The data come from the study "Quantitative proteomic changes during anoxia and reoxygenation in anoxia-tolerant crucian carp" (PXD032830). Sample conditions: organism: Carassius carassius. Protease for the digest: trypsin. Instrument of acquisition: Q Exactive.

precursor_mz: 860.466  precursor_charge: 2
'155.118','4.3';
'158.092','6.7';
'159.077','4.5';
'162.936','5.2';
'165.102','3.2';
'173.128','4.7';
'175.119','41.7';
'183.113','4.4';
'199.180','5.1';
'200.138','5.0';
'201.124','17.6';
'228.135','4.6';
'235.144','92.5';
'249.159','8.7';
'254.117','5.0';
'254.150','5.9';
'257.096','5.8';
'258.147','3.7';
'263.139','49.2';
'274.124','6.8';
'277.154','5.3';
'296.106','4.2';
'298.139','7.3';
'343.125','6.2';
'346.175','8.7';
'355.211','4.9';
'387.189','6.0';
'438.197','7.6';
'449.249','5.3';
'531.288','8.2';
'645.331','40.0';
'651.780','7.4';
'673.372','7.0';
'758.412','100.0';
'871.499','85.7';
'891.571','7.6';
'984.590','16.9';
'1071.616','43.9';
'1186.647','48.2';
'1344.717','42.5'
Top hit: VYLSADSLILNLQDR (confidence 0.99)
Modifications: none; Theoretical neutral mass: 1718.9203 Da; Residues the ladder does not order: V1-Y2, S4-A5, L12-D14
Fragment assignments:
158.092: y1-NH3+
159.077: SA internal
173.128: LS-CO internal
175.119: y1+
183.113: LS-H2O internal
200.138: LN-CO internal
201.124: LS internal
228.135: LN internal
235.144: a2+
249.159: YL-CO internal
263.139: b2+
277.154: YL internal
387.189: LSAD internal
531.288: y4+
645.331: y5+
758.412: y6+
871.499: y7+
984.590: y8+
1071.616: y9+
1186.647: y10+
1344.717: y12+